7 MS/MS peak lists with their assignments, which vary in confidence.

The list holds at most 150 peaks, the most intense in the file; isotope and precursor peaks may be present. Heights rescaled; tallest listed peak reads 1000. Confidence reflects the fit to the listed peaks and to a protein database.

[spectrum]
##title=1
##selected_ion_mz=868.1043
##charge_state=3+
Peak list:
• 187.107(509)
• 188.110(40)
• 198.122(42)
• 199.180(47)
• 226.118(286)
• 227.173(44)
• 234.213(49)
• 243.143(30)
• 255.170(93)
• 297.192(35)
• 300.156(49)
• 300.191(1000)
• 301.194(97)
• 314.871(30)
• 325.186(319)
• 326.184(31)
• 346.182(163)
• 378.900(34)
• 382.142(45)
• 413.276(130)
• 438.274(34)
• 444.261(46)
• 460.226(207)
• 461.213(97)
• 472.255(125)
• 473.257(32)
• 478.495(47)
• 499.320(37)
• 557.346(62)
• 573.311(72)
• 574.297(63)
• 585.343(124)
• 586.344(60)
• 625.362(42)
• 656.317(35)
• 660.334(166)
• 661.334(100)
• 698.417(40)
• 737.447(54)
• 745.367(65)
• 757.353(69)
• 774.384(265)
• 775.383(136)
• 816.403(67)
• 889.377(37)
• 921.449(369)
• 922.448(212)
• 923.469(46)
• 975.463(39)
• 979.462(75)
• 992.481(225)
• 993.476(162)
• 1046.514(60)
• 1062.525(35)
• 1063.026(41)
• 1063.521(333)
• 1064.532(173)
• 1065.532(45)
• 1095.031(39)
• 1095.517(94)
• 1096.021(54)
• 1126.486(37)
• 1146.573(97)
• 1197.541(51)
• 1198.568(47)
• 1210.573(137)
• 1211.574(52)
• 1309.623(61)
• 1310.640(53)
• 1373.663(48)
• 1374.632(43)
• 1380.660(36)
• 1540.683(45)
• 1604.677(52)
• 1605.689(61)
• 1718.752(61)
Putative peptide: SVILPQVFLC[Carbamidomethyl]AYM[Oxidation]AAFNSINGNR as its M+1 isotope
Assignment confidence: firm
Calculated mass: 2600.2880 Da
Cleavages seen: 16 of 22
Order not shown by the fragments: S1-V2, Q6-V7, F8-L9, C10-A11, G21-R23
Interpreted peaks: 300.191: b_3 | 187.107: b_2 | 921.449: y_8 | 1063.521: y_10 | 325.186: int(PQV) | 226.118: int(PQ) | 774.384: y_7 | 992.481: y_9 | 922.448: y_8 13C | 460.226: y_4 | 1064.532: y_10 13C | 660.334: y_6 | 346.182: y_3 | 993.476: y_9 13C | 1210.573: y_11 | 775.383: y_7 13C | 413.276: b_4 | 472.255: int(PQVF) | 585.343: int(PQVFL) | 661.334: y_6 13C | 461.213: y_8++ | 301.194: b_3 13C | 1146.573: y_11-CH4SO | 1095.517: y_19++ 13C | 573.311: y_5 | 757.353: y_7-NH3 | 745.367: int(PQVFLC[Carbamidomethyl]) | 1309.623: y_12-CH4SO | 1605.689: y_14 13C | 1046.514: y_18++ | 586.344: int(PQVFL) 13C | 1096.021: y_19++ 13C2 | 737.447: b_7 | 1310.640: y_12-CH4SO 13C | 1604.677: y_14 | 1211.574: y_11 13C | 1373.663: y_12 | 199.180: int(IL-CO) | 1540.683: y_14-CH4SO | 1065.532: y_10 13C2 | 382.142: int(AYM[Oxidation]) | 227.173: int(IL) | 198.122: int(PQ-CO) | 1063.026: y_19-CH4SO++ | 188.110: b_2 13C | 1095.031: y_19++ | 975.463: y_9-NH3 | 1380.660: y_13-CH4SO | 438.274: int(LPQV) | 473.257: int(PQVF) 13C | 326.184: int(PQV) 13C

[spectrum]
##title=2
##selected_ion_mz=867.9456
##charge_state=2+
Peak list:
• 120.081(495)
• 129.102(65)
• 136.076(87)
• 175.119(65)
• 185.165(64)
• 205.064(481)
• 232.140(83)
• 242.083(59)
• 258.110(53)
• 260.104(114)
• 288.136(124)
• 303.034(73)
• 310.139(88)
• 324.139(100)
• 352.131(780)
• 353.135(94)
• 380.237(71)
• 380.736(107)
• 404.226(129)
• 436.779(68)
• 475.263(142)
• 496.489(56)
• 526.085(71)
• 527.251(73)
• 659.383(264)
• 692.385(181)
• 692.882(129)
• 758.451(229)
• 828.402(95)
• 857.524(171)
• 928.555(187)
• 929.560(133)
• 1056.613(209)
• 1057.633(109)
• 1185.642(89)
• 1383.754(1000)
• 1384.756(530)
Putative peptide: M[Oxidation]GFPTEQAVVALAATGR
Assignment confidence: firm
Calculated mass: 1733.8771 Da
Cleavages seen: 12 of 16
Order not shown by the fragments: M1-G2, P4-T5, A11-L12, A14-T15
Interpreted peaks: 1383.754: y_14 | 352.131: b_3 | 1384.756: y_14 13C | 120.081: imm F | 205.064: b_2 | 659.383: y_7 | 758.451: y_8 | 1056.613: y_11 | 928.555: y_10 | 692.385: y_14++ | 857.524: y_9 | 475.263: y_5 | 929.560: y_10 13C | 692.882: y_14++ 13C | 404.226: y_4 | 288.136: b_3-CH4SO | 1057.633: y_11 13C | 324.139: a_3 | 353.135: b_3 13C | 1185.642: y_12 | 232.140: y_2 | 527.251: int(PTEQA) | 175.119: y_1 | 258.110: int(EQ)

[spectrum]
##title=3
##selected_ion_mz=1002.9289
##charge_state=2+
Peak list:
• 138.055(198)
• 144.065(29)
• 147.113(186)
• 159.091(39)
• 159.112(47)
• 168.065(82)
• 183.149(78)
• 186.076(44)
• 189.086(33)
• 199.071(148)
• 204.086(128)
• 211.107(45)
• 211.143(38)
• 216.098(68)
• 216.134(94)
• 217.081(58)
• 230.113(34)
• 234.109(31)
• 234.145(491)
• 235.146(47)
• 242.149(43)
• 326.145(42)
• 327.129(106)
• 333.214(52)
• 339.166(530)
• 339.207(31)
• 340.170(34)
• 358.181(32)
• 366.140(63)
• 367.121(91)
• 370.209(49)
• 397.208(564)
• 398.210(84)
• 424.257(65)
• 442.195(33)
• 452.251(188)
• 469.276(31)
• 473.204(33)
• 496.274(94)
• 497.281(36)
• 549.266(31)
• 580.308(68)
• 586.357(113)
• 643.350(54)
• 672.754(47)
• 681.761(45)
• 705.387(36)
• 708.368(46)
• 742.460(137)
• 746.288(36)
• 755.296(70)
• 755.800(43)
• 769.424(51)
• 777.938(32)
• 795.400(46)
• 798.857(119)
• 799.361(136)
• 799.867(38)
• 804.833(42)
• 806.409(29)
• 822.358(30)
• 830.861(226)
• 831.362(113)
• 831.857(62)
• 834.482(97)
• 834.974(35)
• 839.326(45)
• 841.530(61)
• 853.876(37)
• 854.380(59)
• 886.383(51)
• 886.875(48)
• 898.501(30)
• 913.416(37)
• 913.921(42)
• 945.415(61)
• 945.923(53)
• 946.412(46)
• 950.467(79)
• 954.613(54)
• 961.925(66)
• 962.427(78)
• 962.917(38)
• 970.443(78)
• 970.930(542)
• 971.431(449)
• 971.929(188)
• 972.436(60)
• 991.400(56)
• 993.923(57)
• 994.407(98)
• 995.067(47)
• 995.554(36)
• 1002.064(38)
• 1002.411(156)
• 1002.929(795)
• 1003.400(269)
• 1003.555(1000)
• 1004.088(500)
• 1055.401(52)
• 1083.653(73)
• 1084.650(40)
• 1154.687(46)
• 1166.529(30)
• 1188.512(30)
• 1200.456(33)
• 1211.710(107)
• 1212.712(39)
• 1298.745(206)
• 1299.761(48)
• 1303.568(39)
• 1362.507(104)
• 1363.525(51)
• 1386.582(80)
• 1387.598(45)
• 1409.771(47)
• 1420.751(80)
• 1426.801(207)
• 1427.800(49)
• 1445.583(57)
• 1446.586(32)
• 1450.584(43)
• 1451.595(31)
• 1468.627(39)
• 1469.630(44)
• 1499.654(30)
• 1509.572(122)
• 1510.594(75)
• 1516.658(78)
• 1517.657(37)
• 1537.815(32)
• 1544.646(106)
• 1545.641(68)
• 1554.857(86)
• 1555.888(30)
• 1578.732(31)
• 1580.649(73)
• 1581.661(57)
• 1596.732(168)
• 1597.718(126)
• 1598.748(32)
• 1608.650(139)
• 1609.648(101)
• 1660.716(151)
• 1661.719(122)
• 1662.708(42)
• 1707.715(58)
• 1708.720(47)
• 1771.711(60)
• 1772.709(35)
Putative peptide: unidentified

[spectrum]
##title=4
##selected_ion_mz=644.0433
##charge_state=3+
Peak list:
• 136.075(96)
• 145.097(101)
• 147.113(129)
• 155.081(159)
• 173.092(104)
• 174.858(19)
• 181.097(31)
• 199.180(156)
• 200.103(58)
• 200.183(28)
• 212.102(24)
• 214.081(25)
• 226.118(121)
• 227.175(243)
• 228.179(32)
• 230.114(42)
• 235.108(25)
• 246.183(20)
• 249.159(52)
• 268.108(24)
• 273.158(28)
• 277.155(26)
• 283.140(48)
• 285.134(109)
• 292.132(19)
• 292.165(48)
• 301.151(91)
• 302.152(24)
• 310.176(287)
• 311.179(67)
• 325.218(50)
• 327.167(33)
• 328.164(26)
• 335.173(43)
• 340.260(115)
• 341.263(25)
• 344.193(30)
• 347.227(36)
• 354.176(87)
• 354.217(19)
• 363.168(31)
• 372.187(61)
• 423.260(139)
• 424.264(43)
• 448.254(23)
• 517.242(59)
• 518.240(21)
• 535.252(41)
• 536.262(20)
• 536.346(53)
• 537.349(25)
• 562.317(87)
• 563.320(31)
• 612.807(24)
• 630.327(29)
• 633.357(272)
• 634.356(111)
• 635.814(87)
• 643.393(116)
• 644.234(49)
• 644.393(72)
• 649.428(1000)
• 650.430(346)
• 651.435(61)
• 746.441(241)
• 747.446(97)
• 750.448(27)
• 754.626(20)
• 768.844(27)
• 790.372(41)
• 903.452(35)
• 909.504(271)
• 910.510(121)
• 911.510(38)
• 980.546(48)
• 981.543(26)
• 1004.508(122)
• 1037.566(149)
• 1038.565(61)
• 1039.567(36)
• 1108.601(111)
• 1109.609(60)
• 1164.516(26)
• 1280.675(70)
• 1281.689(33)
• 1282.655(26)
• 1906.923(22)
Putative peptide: no reliable match

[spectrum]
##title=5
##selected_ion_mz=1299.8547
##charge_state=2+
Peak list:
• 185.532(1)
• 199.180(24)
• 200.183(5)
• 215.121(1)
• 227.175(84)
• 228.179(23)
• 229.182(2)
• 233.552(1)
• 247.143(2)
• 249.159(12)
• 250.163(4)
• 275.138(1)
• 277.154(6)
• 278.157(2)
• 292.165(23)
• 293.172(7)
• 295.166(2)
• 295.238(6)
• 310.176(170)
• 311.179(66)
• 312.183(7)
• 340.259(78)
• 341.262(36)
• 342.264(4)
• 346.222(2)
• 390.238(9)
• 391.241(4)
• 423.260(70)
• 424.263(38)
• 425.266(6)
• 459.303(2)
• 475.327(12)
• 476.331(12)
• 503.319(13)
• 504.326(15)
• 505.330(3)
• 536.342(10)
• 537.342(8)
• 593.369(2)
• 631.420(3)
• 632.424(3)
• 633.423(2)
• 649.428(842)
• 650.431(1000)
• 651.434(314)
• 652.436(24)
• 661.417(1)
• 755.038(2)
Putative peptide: unidentified

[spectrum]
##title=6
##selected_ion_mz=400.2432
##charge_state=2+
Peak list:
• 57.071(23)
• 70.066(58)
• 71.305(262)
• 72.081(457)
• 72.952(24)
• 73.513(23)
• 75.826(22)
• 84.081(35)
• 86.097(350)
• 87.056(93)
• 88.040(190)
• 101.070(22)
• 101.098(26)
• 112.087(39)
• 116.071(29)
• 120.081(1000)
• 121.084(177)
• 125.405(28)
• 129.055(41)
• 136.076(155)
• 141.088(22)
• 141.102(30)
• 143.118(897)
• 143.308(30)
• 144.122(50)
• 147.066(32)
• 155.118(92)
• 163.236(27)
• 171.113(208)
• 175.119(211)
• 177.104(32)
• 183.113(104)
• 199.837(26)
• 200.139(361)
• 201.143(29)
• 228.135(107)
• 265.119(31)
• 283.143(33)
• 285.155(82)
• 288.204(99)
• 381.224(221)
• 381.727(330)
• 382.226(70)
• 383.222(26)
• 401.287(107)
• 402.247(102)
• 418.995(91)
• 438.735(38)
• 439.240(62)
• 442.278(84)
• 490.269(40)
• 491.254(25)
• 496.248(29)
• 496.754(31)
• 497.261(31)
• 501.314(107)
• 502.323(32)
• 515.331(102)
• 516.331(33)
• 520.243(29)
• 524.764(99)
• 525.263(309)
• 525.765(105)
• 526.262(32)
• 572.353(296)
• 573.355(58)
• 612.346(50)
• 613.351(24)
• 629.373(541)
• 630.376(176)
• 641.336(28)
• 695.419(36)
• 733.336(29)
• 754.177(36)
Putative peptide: [Acetyl]-KGGINLR
Assignment confidence: good
Calculated mass: 798.4712 Da
Cleavages seen: 6 of 6
Order not shown by the fragments: none
Interpreted peaks: 143.118: a_1 | 629.373: y_6 | 200.139: a_2 | 86.097: imm L/I | 572.353: y_5 | 175.119: y_1 | 171.113: b_1 | 630.376: y_6 13C | 228.135: b_2 | 402.247: y_3 | 515.331: y_4 | 288.204: y_2 | 87.056: imm N | 285.155: b_3 | 573.355: y_5 13C | 144.122: a_1 13C | 612.346: y_6-NH3 | 112.087: imm R-NH3 | 84.081: imm K-NH3 | 516.331: y_4 13C | 201.143: a_2 13C | 613.351: y_6-NH3 13C

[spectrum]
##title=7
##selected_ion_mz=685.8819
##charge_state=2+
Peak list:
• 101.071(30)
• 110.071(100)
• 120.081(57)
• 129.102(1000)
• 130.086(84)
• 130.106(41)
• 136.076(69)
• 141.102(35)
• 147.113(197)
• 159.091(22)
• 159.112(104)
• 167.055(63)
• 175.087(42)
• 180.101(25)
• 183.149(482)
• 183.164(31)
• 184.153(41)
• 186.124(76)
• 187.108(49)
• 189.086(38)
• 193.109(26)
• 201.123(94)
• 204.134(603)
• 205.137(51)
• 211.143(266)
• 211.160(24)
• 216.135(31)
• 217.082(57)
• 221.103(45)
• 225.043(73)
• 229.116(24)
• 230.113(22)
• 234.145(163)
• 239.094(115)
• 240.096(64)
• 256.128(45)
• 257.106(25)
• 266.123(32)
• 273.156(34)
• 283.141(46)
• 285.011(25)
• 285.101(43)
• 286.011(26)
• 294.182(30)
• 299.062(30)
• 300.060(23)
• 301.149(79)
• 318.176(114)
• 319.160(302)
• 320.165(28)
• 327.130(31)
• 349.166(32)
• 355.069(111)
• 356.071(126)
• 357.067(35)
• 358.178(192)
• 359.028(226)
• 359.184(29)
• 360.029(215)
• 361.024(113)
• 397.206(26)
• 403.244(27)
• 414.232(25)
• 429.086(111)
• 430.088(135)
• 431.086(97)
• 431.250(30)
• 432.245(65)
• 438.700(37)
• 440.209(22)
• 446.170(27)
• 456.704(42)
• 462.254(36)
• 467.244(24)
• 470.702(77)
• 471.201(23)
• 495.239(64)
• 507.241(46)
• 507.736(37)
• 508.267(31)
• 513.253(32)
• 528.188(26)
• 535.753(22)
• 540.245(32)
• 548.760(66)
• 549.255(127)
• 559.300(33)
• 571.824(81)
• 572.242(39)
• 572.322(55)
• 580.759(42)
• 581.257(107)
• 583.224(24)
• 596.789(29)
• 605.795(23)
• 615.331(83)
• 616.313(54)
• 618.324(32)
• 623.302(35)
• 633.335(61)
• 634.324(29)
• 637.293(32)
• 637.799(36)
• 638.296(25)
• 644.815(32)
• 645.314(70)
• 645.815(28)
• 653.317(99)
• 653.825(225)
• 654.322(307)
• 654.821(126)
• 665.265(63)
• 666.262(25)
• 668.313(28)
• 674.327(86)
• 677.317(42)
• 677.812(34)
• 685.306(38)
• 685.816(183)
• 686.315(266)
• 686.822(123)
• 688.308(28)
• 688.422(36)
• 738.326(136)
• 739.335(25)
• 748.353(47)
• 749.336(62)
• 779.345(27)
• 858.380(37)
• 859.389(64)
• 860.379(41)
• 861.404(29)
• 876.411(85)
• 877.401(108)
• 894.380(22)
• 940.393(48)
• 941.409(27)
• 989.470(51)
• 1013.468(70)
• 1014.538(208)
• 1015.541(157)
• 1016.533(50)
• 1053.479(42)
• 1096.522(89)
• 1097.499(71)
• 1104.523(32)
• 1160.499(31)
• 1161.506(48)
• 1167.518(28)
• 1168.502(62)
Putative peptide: unassigned

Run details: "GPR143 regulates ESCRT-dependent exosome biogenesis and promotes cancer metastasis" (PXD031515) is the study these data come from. The biological source of the sample is Homo sapiens. MS used: Q Exactive.